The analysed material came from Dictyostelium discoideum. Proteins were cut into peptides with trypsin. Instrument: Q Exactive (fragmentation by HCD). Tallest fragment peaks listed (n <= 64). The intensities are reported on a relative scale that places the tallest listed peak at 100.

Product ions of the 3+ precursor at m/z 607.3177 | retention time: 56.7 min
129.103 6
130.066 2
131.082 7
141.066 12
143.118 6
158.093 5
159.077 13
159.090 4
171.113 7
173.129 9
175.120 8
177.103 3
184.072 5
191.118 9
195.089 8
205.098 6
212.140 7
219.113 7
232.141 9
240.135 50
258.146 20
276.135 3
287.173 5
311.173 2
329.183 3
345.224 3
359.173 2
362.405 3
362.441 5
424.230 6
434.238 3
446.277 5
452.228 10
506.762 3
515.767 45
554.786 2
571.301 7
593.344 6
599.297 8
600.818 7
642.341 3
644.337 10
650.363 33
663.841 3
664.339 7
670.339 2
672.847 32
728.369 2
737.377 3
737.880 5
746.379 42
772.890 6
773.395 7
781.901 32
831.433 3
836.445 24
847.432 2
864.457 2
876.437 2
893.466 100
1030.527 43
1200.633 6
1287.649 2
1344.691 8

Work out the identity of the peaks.
175.120: y1 +R, 232.141: y2 +G, 345.224: y3 +L, 446.277: y4 +T, 593.344: y5 +F, 650.363: y6 +G, 836.445: y7 +W, 893.466: y8 +G, 1030.527: y9 +H, 515.767: y9^2, 1200.633: y11 +GL, 600.818: y11^2, 644.337: y12^2 +S, 1344.691: y13 +G, 672.847: y13^2, 746.379: y14^2 +F, 781.901: y15^2 +A, 831.433: y16^2 +V, 159.077: b2 +GT, 258.146: b3 +V, 329.183: b4 +A, 158.093: y1-NH3, 876.437: y8-NH3, 506.762: y9-H2O^2, 663.841: y13-H2O^2, 664.339: y13-NH3^2, 737.377: y14-H2O^2, 772.890: y15-H2O^2, 141.066: b2-H2O, 240.135: b3-H2O, 311.173: b4-H2O, 131.082: a2, 143.118: internal VA-CO, 171.113: internal VA, 177.103: internal FG-CO, 191.118: internal AF-CO, 195.089: internal HG, 205.098: internal FG, 219.113: internal AF, 276.135: internal AFG, 159.090: Imm-W, 737.880: y14-H2O^2 iso1, 773.395: y15-H2O^2 iso1

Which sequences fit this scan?
GTVAFGSGLHGWGFTLGR
How sure: near certain, 99%

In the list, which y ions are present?
y1, y2, y3, y4, y5, y6, y7, y8, y9, y11, y12, y13, y14, y15 and y16.

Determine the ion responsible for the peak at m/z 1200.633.
The peak at m/z 1200.633 is the ion y11, which here means the last 11 residues (GLHGWGFTLGR), charge 1+.

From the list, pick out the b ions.
b2, b3 and b4.

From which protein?
Elongation factor 2 (efbA, P15112), residues 205 to 222.